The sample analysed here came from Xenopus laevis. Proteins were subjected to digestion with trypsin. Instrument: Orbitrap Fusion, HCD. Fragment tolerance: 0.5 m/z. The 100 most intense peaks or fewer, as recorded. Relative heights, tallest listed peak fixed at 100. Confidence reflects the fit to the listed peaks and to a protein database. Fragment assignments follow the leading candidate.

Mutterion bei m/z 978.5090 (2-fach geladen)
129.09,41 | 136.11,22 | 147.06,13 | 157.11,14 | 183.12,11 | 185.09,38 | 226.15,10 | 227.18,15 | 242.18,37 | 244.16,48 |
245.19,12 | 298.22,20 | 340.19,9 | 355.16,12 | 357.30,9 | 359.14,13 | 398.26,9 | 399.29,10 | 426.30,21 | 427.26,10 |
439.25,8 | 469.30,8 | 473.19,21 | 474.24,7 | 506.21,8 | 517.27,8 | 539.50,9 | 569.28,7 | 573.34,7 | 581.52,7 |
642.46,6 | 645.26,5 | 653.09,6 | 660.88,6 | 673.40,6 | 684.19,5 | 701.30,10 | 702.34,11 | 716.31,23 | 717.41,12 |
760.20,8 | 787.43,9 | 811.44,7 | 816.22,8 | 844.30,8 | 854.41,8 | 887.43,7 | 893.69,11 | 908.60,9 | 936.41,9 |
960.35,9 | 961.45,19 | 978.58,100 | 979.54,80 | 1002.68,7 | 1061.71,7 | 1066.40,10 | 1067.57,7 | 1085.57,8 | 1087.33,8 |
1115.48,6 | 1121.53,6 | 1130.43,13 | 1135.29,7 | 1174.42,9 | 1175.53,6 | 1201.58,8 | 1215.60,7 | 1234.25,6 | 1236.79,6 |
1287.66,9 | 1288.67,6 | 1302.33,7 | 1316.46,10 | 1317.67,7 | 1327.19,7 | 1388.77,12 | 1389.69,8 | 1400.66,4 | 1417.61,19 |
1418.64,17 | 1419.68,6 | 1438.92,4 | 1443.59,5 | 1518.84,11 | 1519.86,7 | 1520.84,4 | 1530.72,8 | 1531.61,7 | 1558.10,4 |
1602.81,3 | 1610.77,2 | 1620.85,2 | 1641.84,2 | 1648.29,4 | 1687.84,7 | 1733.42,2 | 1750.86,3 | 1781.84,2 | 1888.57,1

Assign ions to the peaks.
147.06 (y1); 244.16 (y2); 359.14 (y3); 506.21 (y4); 716.31 (y6); 787.43 (y7); 1130.43 (y10); 1201.58 (y11); 1316.46 (y12); 1417.61 (y13); 1530.72 (y14); 185.09 (b2); 298.22 (b3); 426.30 (b4); 129.09 (y1-H2O); 226.15 (y2-H2O); 1641.84 (y15-NH3); 157.11 (a2); 398.26 (a4); 1781.84 (a17); 717.41 (y6 13C); 1418.64 (y13 13C); 1531.61 (y14 13C)

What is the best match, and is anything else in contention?
AIIQITDANDNAPIFDPK
Conf.: 99%